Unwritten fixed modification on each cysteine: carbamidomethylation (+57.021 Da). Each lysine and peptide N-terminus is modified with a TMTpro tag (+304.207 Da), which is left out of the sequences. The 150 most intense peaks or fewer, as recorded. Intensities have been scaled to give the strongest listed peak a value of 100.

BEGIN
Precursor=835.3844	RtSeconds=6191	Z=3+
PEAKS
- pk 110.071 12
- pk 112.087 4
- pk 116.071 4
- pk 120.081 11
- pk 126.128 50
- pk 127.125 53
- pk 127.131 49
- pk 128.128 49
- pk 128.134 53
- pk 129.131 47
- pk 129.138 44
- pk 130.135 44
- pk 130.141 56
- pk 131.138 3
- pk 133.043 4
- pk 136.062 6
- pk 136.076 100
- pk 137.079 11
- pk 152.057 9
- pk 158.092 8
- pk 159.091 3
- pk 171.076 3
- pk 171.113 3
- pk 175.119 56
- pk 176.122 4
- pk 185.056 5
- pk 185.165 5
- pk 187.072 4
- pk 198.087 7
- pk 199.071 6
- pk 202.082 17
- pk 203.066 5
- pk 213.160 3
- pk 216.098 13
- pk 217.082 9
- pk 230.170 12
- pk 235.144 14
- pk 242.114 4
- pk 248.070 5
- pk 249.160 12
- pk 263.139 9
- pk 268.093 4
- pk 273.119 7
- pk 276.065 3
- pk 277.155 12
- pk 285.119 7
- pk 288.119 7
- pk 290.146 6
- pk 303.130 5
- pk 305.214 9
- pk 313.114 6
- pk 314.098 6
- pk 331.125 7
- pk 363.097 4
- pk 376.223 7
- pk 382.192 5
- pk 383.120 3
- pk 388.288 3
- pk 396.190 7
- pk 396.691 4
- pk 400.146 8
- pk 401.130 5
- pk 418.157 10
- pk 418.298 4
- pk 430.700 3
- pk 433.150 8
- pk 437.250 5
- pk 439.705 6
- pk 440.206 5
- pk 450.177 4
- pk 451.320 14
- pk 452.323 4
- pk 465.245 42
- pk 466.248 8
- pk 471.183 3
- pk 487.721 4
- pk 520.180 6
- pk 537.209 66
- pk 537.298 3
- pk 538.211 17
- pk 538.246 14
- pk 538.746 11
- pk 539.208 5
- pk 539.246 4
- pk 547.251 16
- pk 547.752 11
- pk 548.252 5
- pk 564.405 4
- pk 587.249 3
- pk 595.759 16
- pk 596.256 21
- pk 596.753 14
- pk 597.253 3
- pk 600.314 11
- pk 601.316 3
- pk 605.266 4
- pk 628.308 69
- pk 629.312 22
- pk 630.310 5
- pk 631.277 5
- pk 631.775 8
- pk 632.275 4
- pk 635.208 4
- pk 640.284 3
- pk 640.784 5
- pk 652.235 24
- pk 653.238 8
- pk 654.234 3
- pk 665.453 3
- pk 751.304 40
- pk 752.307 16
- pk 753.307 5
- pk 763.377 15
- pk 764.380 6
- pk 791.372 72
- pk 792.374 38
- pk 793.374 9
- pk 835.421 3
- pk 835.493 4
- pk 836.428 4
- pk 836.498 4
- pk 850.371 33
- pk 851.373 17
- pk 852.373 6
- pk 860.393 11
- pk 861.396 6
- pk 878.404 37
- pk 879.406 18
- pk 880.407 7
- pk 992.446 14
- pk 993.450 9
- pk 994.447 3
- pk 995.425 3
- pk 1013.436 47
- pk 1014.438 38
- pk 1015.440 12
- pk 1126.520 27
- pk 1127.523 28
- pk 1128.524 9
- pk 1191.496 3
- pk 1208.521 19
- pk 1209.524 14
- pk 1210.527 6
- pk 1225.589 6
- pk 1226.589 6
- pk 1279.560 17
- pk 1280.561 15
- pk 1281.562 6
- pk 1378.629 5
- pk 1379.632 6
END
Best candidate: CYYSNTDAVIYVVDSCDR
Estimated confidence: very strong, 99%
Elemental formula: C101[13C]7H163N25[15N]2O37S2
Calculated mass: 2503.1320 Da
Mass error: -0.3 ppm
Explained intensity: 84%
Cleavages seen: 16 of 17
Protein: ADP-ribosylation factor-like protein 1 (ARL1, P40616)
Protein positions: 80-97
Taxon: Homo sapiens
Residues whose order the peaks leave open: T6-D7
Marked peaks:
ion	m/z
Y immonium	136.08
b3	791.37
b2	628.31
y4	537.21
y1	175.12
reporter	130.14
reporter	127.13
reporter	128.13
reporter	126.13
reporter	128.13
reporter	127.13
reporter	129.13
y8	1013.44
reporter	130.14
reporter	129.14
b1	465.25
y6	751.30
b3 M+1	792.37
y8 M+1	1014.44
b4	878.40
y7	850.37
y9 M+1	1127.52
y9	1126.52
y5	652.24
b2 M+1	629.31
b7	1208.52
b4 M+1	879.41
y7 M+1	851.37
b8	1279.56
internal SN	202.08
y4 M+1	538.21
y6 M+1	752.31
a3	763.38
b8 M+1	1280.56
b5	992.45
b7 M+1	1209.52
internal YV-CO	235.14
internal NT	216.10
internal IY	277.16
y8 M+2	1015.44
internal IY-CO	249.16
Y immonium M+1	137.08
a2	600.31
b4-H2O	860.39
internal SNTD	418.16
b5 M+1	993.45
y9 M+2	1128.52
internal YV	263.14
whole tag	305.21
internal TD	217.08
b3 M+2	793.37
y5 M+1	653.24
b1 M+1	466.25
y1-NH3	158.09
y3-NH3	433.15
internal NT-H2O	198.09
internal SNT-H2O	285.12
internal TDA	288.12
y2-NH3	273.12
internal VIY	376.22
internal NTD	331.13
b4 M+2	880.41
b7 M+2	1210.53
internal TD-H2O	199.07
internal NTD-H2O	313.11
y10	1225.59
y7 M+2	852.37
y10 M+1	1226.59
b4-H2O M+1	861.40
a3 M+1	764.38
b8 M+2	1281.56
y4-NH3	520.18
y2	290.15
b9 M+1	1379.63
internal SC	248.07
internal VI-CO	185.17
b9	1378.63
a1	437.25
y6 M+2	753.31
b2 M+2	630.31
internal DS	203.07
internal SNT	303.13
internal DS-H2O	185.06
y3	450.18
y5-NH3	635.21
R-NH3 immonium	112.09
C(cam) immonium	133.04
internal DA	187.07
y1 M+1	176.12
internal DSC	363.10
b5 M+2	994.45
a2 M+1	601.32
y8-H2O	995.43
internal VI	213.16
internal AV	171.11
b7-NH3	1191.50
reporter	131.14
internal CD	276.07

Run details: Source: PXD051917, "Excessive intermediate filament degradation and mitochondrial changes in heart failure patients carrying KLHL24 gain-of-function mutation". This one is from Homo sapiens. Digestion protease: trypsin. Peptides were fragmented with HCD and the spectra were recorded on Orbitrap Exploris 480.